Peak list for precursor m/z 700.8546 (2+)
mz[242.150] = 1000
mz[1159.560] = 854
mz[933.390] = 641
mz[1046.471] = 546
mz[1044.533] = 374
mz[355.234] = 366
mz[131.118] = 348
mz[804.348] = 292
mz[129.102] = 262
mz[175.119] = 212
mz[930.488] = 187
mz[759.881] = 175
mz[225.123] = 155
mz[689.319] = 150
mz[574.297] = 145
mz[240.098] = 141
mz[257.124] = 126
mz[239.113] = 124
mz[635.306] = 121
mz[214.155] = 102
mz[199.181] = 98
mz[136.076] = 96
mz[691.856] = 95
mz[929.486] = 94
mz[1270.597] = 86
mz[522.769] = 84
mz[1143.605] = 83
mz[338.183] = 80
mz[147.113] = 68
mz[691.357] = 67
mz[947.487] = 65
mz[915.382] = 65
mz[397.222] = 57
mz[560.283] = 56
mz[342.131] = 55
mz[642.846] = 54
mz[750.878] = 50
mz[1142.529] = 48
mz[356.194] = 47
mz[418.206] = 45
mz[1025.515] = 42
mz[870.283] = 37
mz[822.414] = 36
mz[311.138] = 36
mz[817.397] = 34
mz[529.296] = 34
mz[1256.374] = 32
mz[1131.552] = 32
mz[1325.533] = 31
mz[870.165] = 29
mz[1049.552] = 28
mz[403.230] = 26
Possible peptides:
* LQLLEDDK[Formyl]ENR (confidence 90%)
Mods: formylation on K8; Chemical formula: C58H97N17O23; Mass error: +0.2 ppm; Matched intensity: 61%; Bonds covered: 8 of 10; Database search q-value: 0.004; Species: Homo sapiens; Measured neutral mass: 1399.695 Da
Peak identities: 175.119 = y1; 214.155 = a2; 225.123 = b2-NH3; 242.150 = b2; 355.234 = b3; 418.206 = y3; 574.297 = y4; 635.306 = y10-H2O^2; 689.319 = y5; 691.856 = prec-H2O^2; 804.348 = y6; 915.382 = y7-H2O; 933.390 = y7; 1046.471 = y8; 1142.529 = y9-NH3; 1159.560 = y9; 1270.597 = y10-NH3

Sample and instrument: Origin (species): Homo sapiens. Sample details: strain: MDA-MB-231; material: cell lysate; extract: RNA pull-down with biotinylated antisense probe, on-bead tryptic digest. Protein digestion was performed with trypsin. Spectra from Orbitrap Exploris 480, fragmentation method HCD.